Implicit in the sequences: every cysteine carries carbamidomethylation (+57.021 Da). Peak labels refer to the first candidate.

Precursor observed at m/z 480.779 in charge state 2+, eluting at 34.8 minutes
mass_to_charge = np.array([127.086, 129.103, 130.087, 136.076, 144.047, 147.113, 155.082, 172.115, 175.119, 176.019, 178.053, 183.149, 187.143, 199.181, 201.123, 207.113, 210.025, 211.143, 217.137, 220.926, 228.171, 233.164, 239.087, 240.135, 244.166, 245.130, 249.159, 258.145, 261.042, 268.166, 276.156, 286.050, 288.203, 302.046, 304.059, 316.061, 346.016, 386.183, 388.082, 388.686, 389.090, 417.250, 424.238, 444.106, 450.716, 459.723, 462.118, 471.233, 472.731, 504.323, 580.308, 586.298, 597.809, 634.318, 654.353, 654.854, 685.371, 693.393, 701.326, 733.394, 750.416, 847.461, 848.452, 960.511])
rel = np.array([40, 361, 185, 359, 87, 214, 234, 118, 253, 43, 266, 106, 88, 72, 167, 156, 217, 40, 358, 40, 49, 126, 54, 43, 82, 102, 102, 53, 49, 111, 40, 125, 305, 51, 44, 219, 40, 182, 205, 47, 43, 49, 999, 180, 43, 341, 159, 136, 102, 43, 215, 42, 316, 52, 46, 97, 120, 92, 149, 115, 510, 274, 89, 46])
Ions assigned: y(1) +R at 175.12; y(2) +I at 288.20; y(3) +E at 417.25; y(4) +Y at 580.31; y(5) +L at 693.39; y(6) +G at 750.42; y(7) +P at 847.46; y(7)++ at 424.24; b(2) +IP at 211.14; b(3) +G at 268.17; y(6)-NH3 at 733.39; a(2) at 183.15; imm. Y at 136.08
Call: IPGLYEIR (0.99)
Mods: none
Explained intensity: 35%
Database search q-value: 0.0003
Neutral mass: 959.543 Da

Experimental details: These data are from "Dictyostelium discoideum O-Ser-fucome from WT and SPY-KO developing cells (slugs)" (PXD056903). The biological material was derived from Dictyostelium discoideum. Sample conditions: strain: AX3; genotype: wild type; treatment: immunoprecipitation with anti-O-Ser-fucose antibody; extract: anti-FOS immunoprecipitate. The sample was digested using trypsin. Instrument: Q Exactive Plus; fragmentation: HCD.